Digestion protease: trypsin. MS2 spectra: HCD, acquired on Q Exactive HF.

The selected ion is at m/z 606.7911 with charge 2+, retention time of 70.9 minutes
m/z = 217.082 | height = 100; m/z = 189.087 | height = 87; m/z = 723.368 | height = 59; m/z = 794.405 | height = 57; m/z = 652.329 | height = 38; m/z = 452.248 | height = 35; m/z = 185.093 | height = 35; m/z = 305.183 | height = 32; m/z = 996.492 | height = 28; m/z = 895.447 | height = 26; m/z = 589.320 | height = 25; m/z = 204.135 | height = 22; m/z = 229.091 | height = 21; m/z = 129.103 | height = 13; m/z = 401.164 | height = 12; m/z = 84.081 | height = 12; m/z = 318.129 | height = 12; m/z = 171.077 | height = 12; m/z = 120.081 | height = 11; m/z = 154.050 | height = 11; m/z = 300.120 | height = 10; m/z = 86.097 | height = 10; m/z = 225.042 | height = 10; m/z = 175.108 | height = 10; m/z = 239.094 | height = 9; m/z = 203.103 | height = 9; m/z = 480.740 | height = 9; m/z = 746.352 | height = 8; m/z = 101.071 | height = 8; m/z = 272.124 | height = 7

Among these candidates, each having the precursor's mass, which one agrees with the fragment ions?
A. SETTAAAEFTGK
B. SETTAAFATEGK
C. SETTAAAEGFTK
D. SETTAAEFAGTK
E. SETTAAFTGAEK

Final answer: A, SETTAAAEFTGK. How many b and y ions match? 10 for A, 8 for B, 8 for C, 8 for D and 7 for E.

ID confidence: secure, 99%
Peaks accounted for:
b2 217.082
a2 189.087
y7 723.368
y8 794.405
y6 652.329
y4 452.248
int. TT-H2O 185.093
y3 305.183
y10 996.492
y9 895.447
y2 204.135
y1-H2O 129.103
b4-H2O 401.164
imm. K-NH3 84.081
b3 318.129
imm. F 120.081
b3-H2O 300.120
int. TT-CO 175.108
int. TT 203.103
int. AAE 272.124